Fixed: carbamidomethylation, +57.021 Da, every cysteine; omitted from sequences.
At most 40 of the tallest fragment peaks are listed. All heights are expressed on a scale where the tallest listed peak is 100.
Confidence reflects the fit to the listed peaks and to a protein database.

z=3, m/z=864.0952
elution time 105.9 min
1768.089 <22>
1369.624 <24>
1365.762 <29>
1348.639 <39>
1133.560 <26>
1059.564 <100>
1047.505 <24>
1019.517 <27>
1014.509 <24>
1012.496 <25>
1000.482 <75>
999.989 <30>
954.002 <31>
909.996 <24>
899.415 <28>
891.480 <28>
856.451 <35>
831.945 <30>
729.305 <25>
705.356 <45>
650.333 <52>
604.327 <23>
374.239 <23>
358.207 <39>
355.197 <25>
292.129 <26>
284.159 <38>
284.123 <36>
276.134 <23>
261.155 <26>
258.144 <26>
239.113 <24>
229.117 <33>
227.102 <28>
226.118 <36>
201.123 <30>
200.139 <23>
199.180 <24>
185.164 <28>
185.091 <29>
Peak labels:
  261.16 y2
  374.24 y3
  705.36 y6
  1000.48 y18-18^2
  1014.51 b9
  1019.52 y9
  1133.56 y10
  1348.64 y12
Peptide: IKDSEVNVEIDSQNSNLAEMLNK
Reliability: 90%
Calculated monoisotopic mass: 2589.2592 Da | Mass error: +1.8 ppm | Bonds covered: 7 of 22 | Observed mass: 2589.264 Da | Order taken from the database: I1-E9, I10-D11, S12-Q13, S15-L17, A18-M20, N22-K23

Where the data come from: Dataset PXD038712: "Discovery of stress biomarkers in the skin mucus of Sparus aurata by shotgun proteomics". The biological source of the sample is Sparus aurata. Conditions of this sample: material: skin mucus; treatment: hypoxia. The proteins had been digested by trypsin. The peptides were measured on Q Exactive.